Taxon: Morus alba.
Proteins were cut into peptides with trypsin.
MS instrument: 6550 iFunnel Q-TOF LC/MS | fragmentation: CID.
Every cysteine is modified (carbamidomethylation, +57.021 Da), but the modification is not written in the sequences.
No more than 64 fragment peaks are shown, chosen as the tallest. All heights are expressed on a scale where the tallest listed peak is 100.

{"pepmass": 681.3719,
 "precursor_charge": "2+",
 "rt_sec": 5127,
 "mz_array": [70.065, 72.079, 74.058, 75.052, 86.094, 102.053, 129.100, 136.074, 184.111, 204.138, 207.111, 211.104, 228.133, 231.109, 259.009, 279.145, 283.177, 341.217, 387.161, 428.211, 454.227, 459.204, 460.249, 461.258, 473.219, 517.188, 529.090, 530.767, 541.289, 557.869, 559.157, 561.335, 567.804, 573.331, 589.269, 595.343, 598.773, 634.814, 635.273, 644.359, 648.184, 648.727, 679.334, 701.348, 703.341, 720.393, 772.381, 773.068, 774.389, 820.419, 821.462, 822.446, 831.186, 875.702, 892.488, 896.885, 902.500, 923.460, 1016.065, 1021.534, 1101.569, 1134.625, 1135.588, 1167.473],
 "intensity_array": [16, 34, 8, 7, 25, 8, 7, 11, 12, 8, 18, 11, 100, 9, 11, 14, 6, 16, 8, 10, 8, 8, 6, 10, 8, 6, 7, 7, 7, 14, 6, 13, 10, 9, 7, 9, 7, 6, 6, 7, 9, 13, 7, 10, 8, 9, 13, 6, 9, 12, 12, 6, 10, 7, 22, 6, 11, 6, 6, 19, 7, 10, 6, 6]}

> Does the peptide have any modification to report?
No, none.

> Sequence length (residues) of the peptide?
12 residues.

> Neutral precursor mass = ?
Neutral mass: 1360.729 Da; formula: (m/z − 1.00728) × 2.

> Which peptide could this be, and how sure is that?
LNIEATFLDGLR
Reliability: strong
Other contenders: -

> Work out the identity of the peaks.
74.058 immonium T, 86.094 immonium L/I, 102.053 immonium E, 211.104 b2-NH3, 228.133 b2, 341.217 b3, 428.211 int(NIEA), 460.249 y4, 541.289 b5, 567.804 y10^2, 573.331 y5, 720.393 y6, 772.381 b7-NH3, 821.462 y7, 892.488 y8, 902.500 b8, 1021.534 y9, 1134.625 y10

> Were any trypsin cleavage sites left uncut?
No missed sites.

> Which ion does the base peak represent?
m/z 228.133: b2, the first 2 residues (LN), charge 1+.

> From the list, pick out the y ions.
y4, y5, y6, y7, y8, y9 and y10.

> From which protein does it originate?
acetylglutamate kinase (L484_014915, W9QZE4, Morus notabilis), residues 144 to 155.